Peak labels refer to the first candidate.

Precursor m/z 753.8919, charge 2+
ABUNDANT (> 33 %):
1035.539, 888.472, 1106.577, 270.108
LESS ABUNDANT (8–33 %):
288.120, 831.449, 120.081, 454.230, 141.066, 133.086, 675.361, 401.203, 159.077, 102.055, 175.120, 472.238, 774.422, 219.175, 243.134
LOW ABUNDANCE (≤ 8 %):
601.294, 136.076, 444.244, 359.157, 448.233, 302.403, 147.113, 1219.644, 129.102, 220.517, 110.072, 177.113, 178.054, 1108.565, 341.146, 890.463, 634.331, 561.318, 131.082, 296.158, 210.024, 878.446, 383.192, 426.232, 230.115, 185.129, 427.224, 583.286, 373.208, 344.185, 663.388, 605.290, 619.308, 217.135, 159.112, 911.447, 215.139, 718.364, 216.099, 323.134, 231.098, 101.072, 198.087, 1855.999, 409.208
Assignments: 175.120 is y1; 448.233 is y3; 561.318 is y4; 675.361 is y5; 774.422 is y6; 831.449 is y7; 888.472 is y8; 1035.539 is y9; 1106.577 is y10; 159.077 is b2; 288.120 is b3; 401.203 is b4; 472.238 is b5; 619.308 is b6; 141.066 is b2-H2O; 270.108 is b3-H2O; 383.192 is b4-H2O; 454.230 is b5-H2O; 601.294 is b6-H2O; 131.082 is a2; 373.208 is a4; 444.244 is a5; 185.129 is int LA; 215.139 is int EL-CO; 231.098 is int TE; 243.134 is int EL; 102.055 is immonium E; 120.081 is immonium F
Possible peptides:
  GTELAFGGVNLC[Carbamidomethyl]LR - 0.99
Mods: carbamidomethylation on C12; Formula: C65H107N19O20S; Precursor error: +2.1 ppm; Explained intensity: 76%; Backbone bonds with an ion: 11 of 13; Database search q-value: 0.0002; Observed mass: 1505.769 Da; Stretches of unproven order: G1-T2, C12-L13

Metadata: The proteins were cleaved with trypsin. The mass spectrometer used for acquisition was Orbitrap Fusion. Where isotope peaks gave a fragment's charge, it was converted to its singly charged m/z.